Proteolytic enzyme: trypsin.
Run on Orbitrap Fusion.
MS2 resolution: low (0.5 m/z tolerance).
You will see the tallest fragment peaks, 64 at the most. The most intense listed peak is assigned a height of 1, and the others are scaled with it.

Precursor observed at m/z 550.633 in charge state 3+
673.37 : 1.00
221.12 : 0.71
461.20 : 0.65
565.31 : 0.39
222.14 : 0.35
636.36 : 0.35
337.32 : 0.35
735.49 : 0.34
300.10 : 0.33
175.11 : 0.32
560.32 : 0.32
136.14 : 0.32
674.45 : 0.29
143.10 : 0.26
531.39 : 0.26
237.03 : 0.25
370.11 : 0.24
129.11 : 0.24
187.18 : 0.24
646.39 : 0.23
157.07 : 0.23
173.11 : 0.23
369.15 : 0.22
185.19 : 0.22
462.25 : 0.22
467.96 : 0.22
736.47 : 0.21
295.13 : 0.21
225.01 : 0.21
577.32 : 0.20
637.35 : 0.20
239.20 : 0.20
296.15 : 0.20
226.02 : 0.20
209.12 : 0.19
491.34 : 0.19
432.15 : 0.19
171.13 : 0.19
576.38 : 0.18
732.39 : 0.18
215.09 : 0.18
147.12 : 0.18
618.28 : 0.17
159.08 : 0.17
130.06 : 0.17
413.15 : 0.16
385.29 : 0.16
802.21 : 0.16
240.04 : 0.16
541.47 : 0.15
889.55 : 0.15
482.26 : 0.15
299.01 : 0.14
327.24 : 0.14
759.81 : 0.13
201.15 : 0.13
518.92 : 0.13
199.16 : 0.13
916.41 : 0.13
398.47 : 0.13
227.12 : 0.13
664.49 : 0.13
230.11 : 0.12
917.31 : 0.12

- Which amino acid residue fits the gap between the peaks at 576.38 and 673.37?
  A residue mass of 97.05, that of proline (P), matches the observed gap of 96.99.

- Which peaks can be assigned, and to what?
  y1-H2O+	157.07
y1+	175.11
y6++	337.32
y4+	461.20
y4+ 13C	462.25
b6+	565.31
y5+	576.38
a7+	636.36
b7-H2O+	646.39
y6+	673.37
b8+	735.49
b8+ 13C	736.47
y7+	802.21

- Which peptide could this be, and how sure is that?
  * VPPASIVAIEPDGTQR (0.99)

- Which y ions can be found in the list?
  y1, y4, y5, y6 and y7.